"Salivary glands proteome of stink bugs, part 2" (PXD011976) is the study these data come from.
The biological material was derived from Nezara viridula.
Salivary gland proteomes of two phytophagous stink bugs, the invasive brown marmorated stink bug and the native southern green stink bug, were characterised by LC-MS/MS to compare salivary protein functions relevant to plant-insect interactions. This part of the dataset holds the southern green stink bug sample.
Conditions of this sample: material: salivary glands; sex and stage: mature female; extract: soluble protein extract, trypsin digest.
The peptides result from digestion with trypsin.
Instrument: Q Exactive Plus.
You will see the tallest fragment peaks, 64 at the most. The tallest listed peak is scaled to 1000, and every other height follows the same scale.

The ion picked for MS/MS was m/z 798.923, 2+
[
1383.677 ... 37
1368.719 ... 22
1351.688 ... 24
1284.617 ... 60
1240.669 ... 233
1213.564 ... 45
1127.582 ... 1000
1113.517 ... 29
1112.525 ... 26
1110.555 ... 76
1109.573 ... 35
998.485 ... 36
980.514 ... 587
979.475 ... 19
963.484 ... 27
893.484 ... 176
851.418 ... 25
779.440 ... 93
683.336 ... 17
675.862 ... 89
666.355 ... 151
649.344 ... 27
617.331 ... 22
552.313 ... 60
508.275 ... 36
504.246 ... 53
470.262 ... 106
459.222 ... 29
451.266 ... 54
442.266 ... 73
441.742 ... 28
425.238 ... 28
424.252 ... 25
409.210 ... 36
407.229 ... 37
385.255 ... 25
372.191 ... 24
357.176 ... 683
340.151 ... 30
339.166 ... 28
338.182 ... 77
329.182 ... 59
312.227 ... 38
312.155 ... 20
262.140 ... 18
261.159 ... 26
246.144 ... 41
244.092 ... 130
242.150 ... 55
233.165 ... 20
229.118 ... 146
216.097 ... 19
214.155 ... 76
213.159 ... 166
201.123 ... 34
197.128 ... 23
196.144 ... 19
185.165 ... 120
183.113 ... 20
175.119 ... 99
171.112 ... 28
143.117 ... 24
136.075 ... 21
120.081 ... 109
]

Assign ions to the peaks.
y1 +R (175.119), y2 +Y (338.182), y3 +L (451.266), y4 +T (552.313), y5 +N (666.355), y6 +L (779.440), y7 +N (893.484), y8 +S (980.514), y9 +F (1127.582), y10 +I (1240.669), y11 +Q (1368.719), b2 +LD (229.118), b3 +Q (357.176), b4 +I (470.262), b5 +F (617.331), y8-NH3 (963.484), y9-H2O (1109.573), y9-NH3 (1110.555), y11-NH3 (1351.688), y11-H2O++ (675.862), b3-H2O (339.166), b3-NH3 (340.151), a2 (201.123), a3 (329.182), a4 (442.266), int. QI-CO (214.155), int. NT (216.097), int. IF-CO (233.165), int. QI (242.150), int. DQ (244.092), int. IF (261.159), int. DQIF (504.246), imm. F (120.081), imm. Y (136.075)

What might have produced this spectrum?
LDQIFSNLNTLYR, near certain
Likely interfering peptide: VLVATNFDEVVFDK/2 at m/z 798.42, with b2 (213.159), y2 (262.140), b3 (312.227), y3 (409.210), y4 (508.275), y7 (851.418), y8 (998.485), y9 (1112.525), y10 (1213.564), y12 (1383.677)